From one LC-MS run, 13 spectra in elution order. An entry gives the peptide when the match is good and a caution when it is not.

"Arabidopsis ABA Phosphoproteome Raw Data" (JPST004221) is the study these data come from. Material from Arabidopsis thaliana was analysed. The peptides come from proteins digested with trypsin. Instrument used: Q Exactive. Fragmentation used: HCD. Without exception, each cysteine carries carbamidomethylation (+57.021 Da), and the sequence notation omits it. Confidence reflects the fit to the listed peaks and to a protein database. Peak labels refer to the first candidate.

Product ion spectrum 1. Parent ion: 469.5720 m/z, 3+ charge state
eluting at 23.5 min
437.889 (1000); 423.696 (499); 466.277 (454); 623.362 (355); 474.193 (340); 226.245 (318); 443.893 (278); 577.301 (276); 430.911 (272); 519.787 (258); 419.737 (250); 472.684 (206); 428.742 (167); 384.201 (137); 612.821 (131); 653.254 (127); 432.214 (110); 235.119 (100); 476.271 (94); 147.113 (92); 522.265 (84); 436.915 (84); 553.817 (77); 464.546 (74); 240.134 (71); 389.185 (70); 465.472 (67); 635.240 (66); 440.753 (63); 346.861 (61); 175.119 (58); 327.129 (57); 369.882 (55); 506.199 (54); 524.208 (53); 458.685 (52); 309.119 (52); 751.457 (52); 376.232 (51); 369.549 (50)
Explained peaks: y1 147.11; y11-98(2+) 553.82; prec-98(3+) 436.92
Likeliest peptide: TTSKS[Phospho]HGPLTAVK
Confidence: 0.30
Close rivals: TTS[Phospho]KSHGPLTAVK [0.20]; TTSKSHGPLT[Phospho]AVK [0.05]; another sequence or form [0.45]
Same sequence; the site is what is uncertain.

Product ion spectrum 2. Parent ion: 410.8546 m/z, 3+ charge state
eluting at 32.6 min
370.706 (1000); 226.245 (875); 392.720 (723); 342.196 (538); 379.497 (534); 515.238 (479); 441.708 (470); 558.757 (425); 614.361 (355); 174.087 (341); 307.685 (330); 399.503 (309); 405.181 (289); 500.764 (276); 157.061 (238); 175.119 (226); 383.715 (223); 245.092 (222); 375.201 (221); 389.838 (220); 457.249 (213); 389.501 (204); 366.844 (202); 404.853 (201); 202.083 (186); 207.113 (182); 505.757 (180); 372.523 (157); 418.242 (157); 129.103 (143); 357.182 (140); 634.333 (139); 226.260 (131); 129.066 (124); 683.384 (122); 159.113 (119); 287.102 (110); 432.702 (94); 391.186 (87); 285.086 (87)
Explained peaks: y1 175.12; y3 418.24; y5 614.36; y5(2+) 307.69; y6(2+) 391.19; y7(2+) 441.71; y8(2+) 515.24; y9(2+) 558.76; b2 202.08; y6-98 683.38; y6-98(2+) 342.20; y7-98(2+) 392.72; y7-18(2+) 432.70; a2 174.09; prec-18(3+) 404.85; prec-17(3+) 405.18
Likeliest peptide: NSFTS[Phospho]PVKDR
Confidence: 0.99
Precursor mass error: -1.8 ppm; Bond coverage: 7 of 9

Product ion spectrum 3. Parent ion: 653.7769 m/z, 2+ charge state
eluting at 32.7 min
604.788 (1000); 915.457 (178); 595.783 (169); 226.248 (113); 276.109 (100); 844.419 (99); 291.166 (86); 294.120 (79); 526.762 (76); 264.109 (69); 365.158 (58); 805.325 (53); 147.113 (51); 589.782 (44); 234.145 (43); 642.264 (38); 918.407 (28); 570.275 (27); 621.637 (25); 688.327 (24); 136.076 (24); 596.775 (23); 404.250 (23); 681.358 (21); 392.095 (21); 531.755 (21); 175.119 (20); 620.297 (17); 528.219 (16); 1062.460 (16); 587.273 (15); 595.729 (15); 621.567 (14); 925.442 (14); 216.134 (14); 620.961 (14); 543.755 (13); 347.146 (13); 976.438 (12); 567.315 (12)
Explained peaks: y1 147.11; y2 234.15; y3 291.17; y4 404.25; y5 567.32; y6 681.36; y7 844.42; y8 915.46; y9(2+) 526.76; y10(2+) 570.28; b3 392.10; y2-18 216.13; b3-98 294.12; b4-98 365.16; b5-98 528.22; b6-98 642.26; b7-98 805.33; b8-98 918.41; b10-98 1062.46; prec-98(2+) 604.79; immonium Y 136.08
Likeliest peptide: S[Phospho]SHAYNYLGSK
Confidence: 0.90
Close rivals: SS[Phospho]HAYNYLGSK [0.10]
Same sequence; the site is what is uncertain.
Precursor mass error: +0.1 ppm; Bond coverage: 10 of 10

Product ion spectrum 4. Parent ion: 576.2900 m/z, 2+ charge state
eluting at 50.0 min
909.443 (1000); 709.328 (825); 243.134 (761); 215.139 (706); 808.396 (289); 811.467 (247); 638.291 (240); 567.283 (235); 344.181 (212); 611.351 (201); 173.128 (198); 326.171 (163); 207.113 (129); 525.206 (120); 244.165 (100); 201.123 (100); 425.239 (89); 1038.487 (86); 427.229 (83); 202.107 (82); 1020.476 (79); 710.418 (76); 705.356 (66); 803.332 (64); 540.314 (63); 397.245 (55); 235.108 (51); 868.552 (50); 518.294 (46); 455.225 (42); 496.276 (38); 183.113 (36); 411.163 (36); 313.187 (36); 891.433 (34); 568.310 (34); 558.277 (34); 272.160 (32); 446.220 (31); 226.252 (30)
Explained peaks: y2 244.17; y3 411.16; y4 525.21; y5 638.29; y6 709.33; y7 808.40; y8 909.44; y8(2+) 455.23; y9 1038.49; b2 243.13; b3 344.18; y3-98 313.19; y4-98 427.23; y5-98 540.31; y6-98 611.35; y7-98 710.42; y8-98 811.47; y8-18 891.43; y8-18(2+) 446.22; y9-18 1020.48; b3-18 326.17; b4-18 425.24; b5-18 496.28; a2 215.14; prec-18(2+) 567.28; internal TV-28 173.13; internal TV-18 183.11; internal TV 201.12; internal TVA 272.16
Likeliest peptide: LETVALNS[Phospho]PK
Confidence: 0.99
Precursor mass error: +1.7 ppm; Bond coverage: 8 of 9

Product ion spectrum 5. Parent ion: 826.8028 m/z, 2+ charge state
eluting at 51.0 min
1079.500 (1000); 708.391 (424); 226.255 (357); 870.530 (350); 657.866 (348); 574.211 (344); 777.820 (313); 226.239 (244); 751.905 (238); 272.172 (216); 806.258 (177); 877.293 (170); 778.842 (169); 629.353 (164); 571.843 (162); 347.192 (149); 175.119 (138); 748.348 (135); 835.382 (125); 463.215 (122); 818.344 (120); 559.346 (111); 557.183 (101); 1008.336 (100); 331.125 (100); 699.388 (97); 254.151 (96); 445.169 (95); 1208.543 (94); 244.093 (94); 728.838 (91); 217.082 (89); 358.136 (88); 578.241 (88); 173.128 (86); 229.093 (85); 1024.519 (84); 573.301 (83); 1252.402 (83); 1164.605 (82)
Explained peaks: y1 175.12; y6 806.26; y7 877.29; y8 1008.34; y10 1252.40; b3-18 254.15; a2 173.13; prec-98(2+) 777.82
Likeliest peptide: ISAEDEMAGM[Oxidation]DMT[Phospho]R
Confidence: 0.55
Close rivals: ISAEDEMAGMDM[Oxidation]T[Phospho]R [0.30]
Same sequence; the site is what is uncertain.
Further peaks fit a co-eluting peptide: SENNEPFSGLDGGDSK, 2+, precursor 826.86. Ions: b2 217.08; b3 331.13; b4 445.17; y5 463.22; b5 574.21; y6 578.24; y8 748.35; y9 835.38; y11 1079.50; y12 1208.54

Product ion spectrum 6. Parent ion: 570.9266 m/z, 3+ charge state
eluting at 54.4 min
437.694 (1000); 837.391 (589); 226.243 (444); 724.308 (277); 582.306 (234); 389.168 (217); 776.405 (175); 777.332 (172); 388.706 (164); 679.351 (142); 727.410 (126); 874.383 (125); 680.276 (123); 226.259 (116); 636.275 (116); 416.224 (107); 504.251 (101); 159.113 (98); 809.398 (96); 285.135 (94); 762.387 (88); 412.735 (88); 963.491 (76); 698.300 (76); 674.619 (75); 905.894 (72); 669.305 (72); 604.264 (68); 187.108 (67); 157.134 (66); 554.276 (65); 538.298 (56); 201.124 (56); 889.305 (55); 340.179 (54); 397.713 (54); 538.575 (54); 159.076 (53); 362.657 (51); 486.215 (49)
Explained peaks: y4 416.22; y6 680.28; y7 777.33; y7(2+) 389.17; y8 874.38; y8(2+) 437.69; b8 724.31; b9 837.39; y7-98 679.35; y7-98(2+) 340.18; y8-98 776.41; y8-98(2+) 388.71; a9 809.40
Likeliest peptide: SPAPPCGGLPPPS[Phospho]PSGR
Confidence: 0.85
Close rivals: another sequence or form [0.15]
Precursor mass error: -1.0 ppm; Bond coverage: 5 of 16

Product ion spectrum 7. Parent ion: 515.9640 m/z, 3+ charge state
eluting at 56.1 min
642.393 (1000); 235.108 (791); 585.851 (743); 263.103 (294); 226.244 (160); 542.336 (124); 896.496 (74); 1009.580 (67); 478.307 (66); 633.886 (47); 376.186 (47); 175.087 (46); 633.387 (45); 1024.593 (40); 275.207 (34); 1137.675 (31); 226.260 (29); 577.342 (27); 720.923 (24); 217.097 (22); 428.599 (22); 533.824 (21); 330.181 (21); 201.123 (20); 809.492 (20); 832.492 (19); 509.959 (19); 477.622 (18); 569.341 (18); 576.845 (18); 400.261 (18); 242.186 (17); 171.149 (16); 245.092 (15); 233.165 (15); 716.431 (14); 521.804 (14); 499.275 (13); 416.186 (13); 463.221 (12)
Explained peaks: y2 275.21; y7(2+) 400.26; y9(2+) 478.31; y10(2+) 542.34; y11(2+) 585.85; y12(2+) 642.39; y12(3+) 428.60; y13(3+) 477.62; b2 263.10; b3 376.19; b4 463.22; y10-17(2+) 533.82; y11-18(2+) 576.85; y11-17(2+) 577.34; y12-18(2+) 633.39; y12-17(2+) 633.89; b2-18 245.09; a2 235.11; prec-18(3+) 509.96; internal LS 201.12; internal LK 242.19
Likeliest peptide: DFLSQGVRPSALKK
Confidence: 0.90
Precursor mass error: +1.7 ppm; Bond coverage: 7 of 13

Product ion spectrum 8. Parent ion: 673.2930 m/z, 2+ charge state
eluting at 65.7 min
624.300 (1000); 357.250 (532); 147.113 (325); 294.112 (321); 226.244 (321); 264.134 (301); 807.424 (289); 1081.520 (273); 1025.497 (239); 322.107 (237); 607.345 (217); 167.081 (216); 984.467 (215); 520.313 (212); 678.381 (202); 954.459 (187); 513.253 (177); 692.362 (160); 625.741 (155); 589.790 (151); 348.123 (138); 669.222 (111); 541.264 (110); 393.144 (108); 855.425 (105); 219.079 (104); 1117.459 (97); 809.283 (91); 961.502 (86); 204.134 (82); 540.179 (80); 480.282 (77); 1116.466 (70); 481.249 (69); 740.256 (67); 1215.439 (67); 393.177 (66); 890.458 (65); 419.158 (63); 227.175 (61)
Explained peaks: y1 147.11; y2 204.13; y4 480.28; y6 692.36; y7 855.43; y8 984.47; y9 1081.52; y9(2+) 541.26; y10(2+) 589.79; b2-98 167.08; b3-98 264.13; b4-98 393.18; prec-98(2+) 624.30
Likeliest peptide: S[Phospho]PPEYPDLYGK
Confidence: 0.99
Precursor mass error: +5.6 ppm; Bond coverage: 8 of 10

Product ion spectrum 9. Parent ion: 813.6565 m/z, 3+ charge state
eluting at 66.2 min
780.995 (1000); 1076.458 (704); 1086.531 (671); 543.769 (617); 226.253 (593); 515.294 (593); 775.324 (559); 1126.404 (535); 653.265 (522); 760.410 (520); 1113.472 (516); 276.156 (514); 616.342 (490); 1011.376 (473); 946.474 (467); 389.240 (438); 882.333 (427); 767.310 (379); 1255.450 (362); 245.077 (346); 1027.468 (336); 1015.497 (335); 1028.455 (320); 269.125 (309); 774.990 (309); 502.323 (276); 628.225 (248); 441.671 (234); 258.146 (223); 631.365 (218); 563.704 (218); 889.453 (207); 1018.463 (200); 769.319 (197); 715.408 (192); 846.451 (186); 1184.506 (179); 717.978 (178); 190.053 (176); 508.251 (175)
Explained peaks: y2 276.16; y3 389.24; y4 502.32; y5 631.37; y6 760.41; y7 889.45; y8 946.47; y9 1113.47; y10 1184.51; b5 653.27; b6 767.31; b7 882.33; b7(2+) 441.67; b8 1011.38; b9 1126.40; b9(2+) 563.70; b10 1255.45; b10(2+) 628.23; y2-18 258.15; y9-98 1015.50; y9-98(2+) 508.25; y10-98 1086.53; y10-98(2+) 543.77; prec-98(3+) 781.00; internal DE 245.08
Likeliest peptide: SRS[Phospho]EINDEDEAS[Phospho]GEEELLEK
Confidence: 0.60
Close rivals: S[Phospho]RSEINDEDEAS[Phospho]GEEELLEK [0.35]
Same sequence; the site is what is uncertain.

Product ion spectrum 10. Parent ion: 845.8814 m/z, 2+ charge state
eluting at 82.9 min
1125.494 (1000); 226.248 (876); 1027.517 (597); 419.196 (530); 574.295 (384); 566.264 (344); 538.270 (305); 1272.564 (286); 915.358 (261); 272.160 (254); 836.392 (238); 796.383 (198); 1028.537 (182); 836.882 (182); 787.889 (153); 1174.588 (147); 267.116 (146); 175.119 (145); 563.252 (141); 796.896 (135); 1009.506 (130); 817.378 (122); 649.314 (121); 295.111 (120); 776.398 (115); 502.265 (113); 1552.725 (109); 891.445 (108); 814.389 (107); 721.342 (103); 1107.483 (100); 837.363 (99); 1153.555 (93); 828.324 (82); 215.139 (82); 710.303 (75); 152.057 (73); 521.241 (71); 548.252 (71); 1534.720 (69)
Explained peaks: y1 175.12; y5 574.30; y7 828.32; y8 915.36; y10 1125.49; y10(2+) 563.25; y11 1272.56; y12(2+) 710.30; b3 272.16; b4 419.20; b5 566.26; b7 776.40; y8-98 817.38; y10-98 1027.52; y10-18 1107.48; y11-98 1174.59; b5-64 502.27; b5-18 548.25; a5 538.27; prec-98(2+) 796.90; prec-18(2+) 836.88; prec-17(2+) 837.36; internal M[Oxidation]F-28 267.12; internal M[Oxidation]F 295.11
Likeliest peptide: TGIM[Oxidation]FPISSS[Phospho]PNSTR
Confidence: 0.85
Close rivals: TGIM[Oxidation]FPISS[Phospho]SPNSTR [0.10]
Same sequence; the site is what is uncertain.
Precursor mass error: +2.9 ppm; Bond coverage: 7 of 14

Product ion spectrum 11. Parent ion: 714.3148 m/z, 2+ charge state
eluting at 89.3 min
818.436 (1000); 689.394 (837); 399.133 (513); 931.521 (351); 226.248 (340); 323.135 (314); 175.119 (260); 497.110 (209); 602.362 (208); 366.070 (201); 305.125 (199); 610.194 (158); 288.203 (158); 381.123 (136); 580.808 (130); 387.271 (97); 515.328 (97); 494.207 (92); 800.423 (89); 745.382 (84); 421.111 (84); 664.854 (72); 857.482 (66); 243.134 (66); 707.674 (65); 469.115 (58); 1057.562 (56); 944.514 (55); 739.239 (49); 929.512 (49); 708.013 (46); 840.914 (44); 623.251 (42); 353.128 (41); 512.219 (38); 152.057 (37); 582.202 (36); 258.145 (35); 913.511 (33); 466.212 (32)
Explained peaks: y1 175.12; y2 288.20; y3 387.27; y4 515.33; y5 602.36; y6 689.39; y7 818.44; y8 931.52; b3 366.07; b4 497.11; b5 610.19; b6 739.24; y7-18 800.42; y8-18 913.51; b4-98 399.13; b5-98 512.22; a4 469.12; a5 582.20; internal LE 243.13
Likeliest peptide: [Gln->pyro-Glu]-QSS[Phospho]MLESSQVIR
Confidence: 0.65
Close rivals: [Gln->pyro-Glu]-QS[Phospho]SMLESSQVIR [0.35]
Same sequence; the site is what is uncertain.

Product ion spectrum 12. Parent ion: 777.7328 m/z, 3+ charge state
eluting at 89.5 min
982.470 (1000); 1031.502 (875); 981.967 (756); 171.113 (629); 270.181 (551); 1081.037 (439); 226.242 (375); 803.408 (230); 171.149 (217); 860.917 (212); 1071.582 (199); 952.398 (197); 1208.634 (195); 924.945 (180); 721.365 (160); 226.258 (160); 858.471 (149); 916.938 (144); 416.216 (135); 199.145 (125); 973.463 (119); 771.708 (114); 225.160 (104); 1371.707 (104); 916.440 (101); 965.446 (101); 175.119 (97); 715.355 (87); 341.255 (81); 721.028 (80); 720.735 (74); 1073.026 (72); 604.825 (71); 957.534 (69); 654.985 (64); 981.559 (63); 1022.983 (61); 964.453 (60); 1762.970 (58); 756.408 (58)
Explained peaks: y1 175.12; y7 858.47; y8 957.53; y9 1071.58; y10 1208.63; y10(2+) 604.83; y11 1371.71; y13(2+) 803.41; y14(2+) 860.92; y15(2+) 924.95; y16(2+) 981.97; y17(2+) 1031.50; y18(2+) 1081.04; y18(3+) 721.03; b2 171.11; b3 270.18; y15-17(2+) 916.44; y16-17(2+) 973.46; y17-17(2+) 1022.98; b17-17(2+) 964.45; internal VV-28 171.15; internal VV 199.15; y18(3+)+i 721.37; y15-17(2+)+i 916.94; y16(2+)+i 982.47
Likeliest peptide: AVVVNQDSFYHNVNEVELVR
Confidence: 0.99
Precursor mass error: +4.7 ppm; Bond coverage: 12 of 19

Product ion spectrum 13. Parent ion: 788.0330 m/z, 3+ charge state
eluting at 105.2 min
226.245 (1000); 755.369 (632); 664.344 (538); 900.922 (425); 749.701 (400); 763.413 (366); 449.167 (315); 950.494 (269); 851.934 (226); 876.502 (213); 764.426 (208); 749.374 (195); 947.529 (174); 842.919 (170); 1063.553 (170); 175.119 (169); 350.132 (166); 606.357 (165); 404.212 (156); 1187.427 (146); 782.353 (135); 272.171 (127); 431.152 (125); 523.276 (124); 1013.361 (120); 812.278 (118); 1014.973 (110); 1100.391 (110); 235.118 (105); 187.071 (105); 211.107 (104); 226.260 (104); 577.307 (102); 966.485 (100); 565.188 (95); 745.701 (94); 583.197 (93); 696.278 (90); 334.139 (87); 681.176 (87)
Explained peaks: y1 175.12; y6 764.43; y8 950.49; y15(2+) 900.92; y17(2+) 1014.97; b2 187.07; b3 334.14; b4 449.17; y15-98(2+) 851.93; b4-18 431.15; prec-98(3+) 755.37; prec-17(3+) 782.35; internal SFD 350.13
Likeliest peptide: [Acetyl]-GSFDLPHSSS[Phospho]FKGESEIFLR
Confidence: 0.30
Close rivals: [Acetyl]-GSFDLPHS[Phospho]SSFKGESEIFLR [0.30]; [Acetyl]-GSFDLPHSS[Phospho]SFKGESEIFLR [0.25]
Same sequence; the site is what is uncertain.